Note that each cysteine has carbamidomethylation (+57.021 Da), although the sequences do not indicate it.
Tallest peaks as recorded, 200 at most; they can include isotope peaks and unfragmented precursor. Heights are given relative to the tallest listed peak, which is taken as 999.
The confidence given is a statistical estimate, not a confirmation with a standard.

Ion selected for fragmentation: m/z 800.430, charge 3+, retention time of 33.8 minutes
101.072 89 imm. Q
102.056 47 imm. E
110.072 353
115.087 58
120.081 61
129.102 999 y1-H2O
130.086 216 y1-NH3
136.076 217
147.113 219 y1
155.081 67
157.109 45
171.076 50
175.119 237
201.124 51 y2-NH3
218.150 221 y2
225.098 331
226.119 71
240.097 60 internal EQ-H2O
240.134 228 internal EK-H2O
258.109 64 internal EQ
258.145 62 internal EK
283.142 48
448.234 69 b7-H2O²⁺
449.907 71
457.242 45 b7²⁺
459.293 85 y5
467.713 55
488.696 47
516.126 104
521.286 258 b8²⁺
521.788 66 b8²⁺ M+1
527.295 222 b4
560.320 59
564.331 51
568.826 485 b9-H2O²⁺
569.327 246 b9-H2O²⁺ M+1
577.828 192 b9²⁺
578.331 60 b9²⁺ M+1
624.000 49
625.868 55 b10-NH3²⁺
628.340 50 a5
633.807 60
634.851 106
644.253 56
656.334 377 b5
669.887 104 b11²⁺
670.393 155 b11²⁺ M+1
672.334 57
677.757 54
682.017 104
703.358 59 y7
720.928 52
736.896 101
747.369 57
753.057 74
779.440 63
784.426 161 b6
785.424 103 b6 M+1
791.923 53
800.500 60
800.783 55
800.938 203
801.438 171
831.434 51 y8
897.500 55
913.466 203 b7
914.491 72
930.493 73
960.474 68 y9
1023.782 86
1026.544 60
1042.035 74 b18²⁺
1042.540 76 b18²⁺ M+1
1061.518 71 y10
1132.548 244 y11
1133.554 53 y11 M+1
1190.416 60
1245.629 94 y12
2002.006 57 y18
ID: RQLEEKEKLLATEQEDAAVAK
How sure: 99%
Elemental formula: C102H175N29O37 | Share of listed intensity explained: 62% | Source protein: Ribosome-binding protein 1 (RRBP1, Q9P2E9) | Measured neutral mass: 2398.268 Da | Order not fixed by the main ion series: R1-L3, E15-D16

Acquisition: The sample was sourced from Homo sapiens. Proteome profiling of primary human dermal fibroblasts and endothelial cells stimulated with interleukin 1-beta, fractionated into secreted, cytoplasmic and nuclear proteins, to define cell type-specific inflammatory signatures. This dataset holds the nuclear protein fraction of stimulated fibroblasts only. Sample conditions: material: fibroblast cells; treatment: interleukin 1-beta; extract: nuclear protein fraction; method: data-dependent LC-MS/MS, Q Exactive, label-free. The digest was prepared with trypsin. Frag. method: HCD.